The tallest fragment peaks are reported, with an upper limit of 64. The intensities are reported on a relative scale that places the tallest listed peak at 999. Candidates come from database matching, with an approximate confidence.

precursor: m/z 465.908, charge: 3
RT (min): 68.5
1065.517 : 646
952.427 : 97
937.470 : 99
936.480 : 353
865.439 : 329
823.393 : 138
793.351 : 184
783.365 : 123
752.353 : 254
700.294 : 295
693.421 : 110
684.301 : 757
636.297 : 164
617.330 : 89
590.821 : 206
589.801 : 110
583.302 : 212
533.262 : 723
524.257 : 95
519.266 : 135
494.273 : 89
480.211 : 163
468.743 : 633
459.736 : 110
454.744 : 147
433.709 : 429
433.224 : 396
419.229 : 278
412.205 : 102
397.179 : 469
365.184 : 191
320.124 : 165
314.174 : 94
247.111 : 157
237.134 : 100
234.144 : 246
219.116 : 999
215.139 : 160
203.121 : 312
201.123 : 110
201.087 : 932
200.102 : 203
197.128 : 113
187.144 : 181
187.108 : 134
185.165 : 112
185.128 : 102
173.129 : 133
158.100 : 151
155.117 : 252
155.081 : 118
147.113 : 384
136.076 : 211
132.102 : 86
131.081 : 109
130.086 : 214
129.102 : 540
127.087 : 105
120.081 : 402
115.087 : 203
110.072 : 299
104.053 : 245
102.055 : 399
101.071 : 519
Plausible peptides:
1) KVHEEEIAELQA (99%)
Elemental formula: C60H98N16O22; Theoretical neutral mass: 1394.7042 Da; Backbone bonds with an ion: 6 of 11; From protein: Neurofilament light polypeptide (NEFL, P07196); Protein positions: 225-236; Species: Homo sapiens; Termini: one end was not made by the enzyme
Marked peaks: 101.071 is imm. Q | 102.055 is imm. E | 110.072 is imm. H | 200.102 is y2-H2O | 201.087 is y2-NH3 | 314.174 is y3-NH3 | 433.224 is b7^2 | 459.736 is b8-H2O^2 | 468.743 is b8^2 | 494.273 is b4 | 524.257 is b9-H2O^2 | 533.262 is b9^2 | 589.801 is b10^2 | 752.353 is b6 | 865.439 is b7 | 936.480 is b8 | 1065.517 is b9

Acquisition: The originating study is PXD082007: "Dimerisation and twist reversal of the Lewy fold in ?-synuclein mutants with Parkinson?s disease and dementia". organism=Homo sapiens. Sample conditions: material: brain; extract: sarkosyl-insoluble fraction; method: label-free LC-MS/MS, Q Exactive Plus. Digested with trypsin. For these spectra the fragmentation method was HCD.